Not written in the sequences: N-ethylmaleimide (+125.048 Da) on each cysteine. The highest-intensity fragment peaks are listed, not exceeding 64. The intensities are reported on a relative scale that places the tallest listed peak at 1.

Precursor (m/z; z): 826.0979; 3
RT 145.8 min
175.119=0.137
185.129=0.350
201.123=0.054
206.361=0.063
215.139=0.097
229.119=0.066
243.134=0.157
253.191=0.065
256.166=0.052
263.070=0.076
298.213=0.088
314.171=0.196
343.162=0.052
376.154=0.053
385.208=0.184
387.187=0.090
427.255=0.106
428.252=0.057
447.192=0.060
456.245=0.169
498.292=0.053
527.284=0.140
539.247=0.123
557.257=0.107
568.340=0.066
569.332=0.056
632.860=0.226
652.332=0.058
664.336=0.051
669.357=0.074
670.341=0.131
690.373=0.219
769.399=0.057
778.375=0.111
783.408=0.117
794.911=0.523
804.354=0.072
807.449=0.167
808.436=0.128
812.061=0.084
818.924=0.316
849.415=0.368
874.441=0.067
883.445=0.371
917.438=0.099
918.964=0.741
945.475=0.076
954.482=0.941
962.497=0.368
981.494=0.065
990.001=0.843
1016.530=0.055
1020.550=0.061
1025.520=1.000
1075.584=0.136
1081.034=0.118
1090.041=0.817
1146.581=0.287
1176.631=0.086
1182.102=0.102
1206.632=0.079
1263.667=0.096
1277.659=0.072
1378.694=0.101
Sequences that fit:
  LAIEAAAAEAADDESHPTGIVLRR (0.50)
  LALEAAAAEAADDESHPTGIVLRR (0.50)
The I/L forms fit the peaks equally well.
Labelled peaks (best match): 175.119 = y1; 185.129 = b2; 215.139 = internal IE-CO; 243.134 = internal IE; 298.213 = b3; 314.171 = internal AIE; 343.162 = internal EAAA; 385.208 = internal AIEA; 427.255 = b4; 498.292 = b5; 568.340 = y10^2; 569.332 = b6; 632.860 = y11^2; 690.373 = y12^2; 783.408 = y14^2; 818.924 = y15^2; 874.441 = y16-H2O^2; 883.445 = y16^2; 918.964 = y17^2; 945.475 = y18-H2O^2; 954.482 = y18^2; 981.494 = y19-NH3^2; 990.001 = y19^2; 1025.520 = y20^2; 1081.034 = y21-H2O^2; 1090.041 = y21^2; 1146.581 = y22^2; 1182.102 = y23^2
Likely interfering peptide: DM[Oxidation]IAWDKQVEVFR, 2+, precursor 826.91. Ions: 263.070 = b2; 376.154 = b3; 447.192 = b4; 1020.550 = y8; 1206.632 = y9; 1277.659 = y10

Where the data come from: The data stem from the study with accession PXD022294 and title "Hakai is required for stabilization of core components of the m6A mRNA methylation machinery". The analysed material came from Drosophila melanogaster. Conditions of this sample: strain: S2R+; material: cells; genotype: control knockdown (lacZ dsRNA). The digestion used trypsin. Mass spectrometer: Q Exactive Plus. Fragmentation method: HCD.